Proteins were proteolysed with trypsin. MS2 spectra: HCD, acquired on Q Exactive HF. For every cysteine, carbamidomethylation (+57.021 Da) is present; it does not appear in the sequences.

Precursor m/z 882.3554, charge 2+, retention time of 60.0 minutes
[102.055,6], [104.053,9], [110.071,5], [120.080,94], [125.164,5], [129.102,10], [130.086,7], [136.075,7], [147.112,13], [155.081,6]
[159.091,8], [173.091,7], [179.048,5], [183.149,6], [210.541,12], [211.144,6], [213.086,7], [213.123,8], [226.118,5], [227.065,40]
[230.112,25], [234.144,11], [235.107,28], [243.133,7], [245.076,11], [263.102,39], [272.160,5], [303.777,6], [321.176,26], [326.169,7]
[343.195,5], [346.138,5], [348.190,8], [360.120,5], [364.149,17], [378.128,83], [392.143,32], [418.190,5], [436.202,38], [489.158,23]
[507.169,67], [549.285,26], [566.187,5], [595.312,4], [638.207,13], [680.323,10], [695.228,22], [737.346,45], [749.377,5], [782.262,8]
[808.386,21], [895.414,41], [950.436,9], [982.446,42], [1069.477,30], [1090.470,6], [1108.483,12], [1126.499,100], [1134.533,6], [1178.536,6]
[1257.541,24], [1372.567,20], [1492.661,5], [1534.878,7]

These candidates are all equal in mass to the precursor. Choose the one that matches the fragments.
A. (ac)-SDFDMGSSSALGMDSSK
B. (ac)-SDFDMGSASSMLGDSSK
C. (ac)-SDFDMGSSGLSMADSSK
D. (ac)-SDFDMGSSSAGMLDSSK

(D)
Count the b and y ions that match: 18 for A, 16 for B, 16 for C and 20 for D.

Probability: 99%
Assigned peaks:
  102.055 a1
  104.053 immonium M
  120.080 immonium F
  129.102 y1-H2O
  130.086 y1-NH3
  147.112 y1
  227.065 b2-H2O
  234.144 y2
  235.107 internal DF-CO
  245.076 b2
  263.102 internal DF
  321.176 y3
  364.149 a3
  378.128 internal DFD
  392.143 b3
  418.190 y4-H2O
  436.202 y4
  489.158 b4-H2O
  507.169 b4
  549.285 y5
  638.207 b5
  680.323 y6
  695.228 b6
  737.346 y7
  782.262 b7
  808.386 y8
  895.414 y9
  982.446 y10
  1069.477 y11
  1108.483 y12-H2O
  1126.499 y12
  1257.541 y13
  1372.567 y14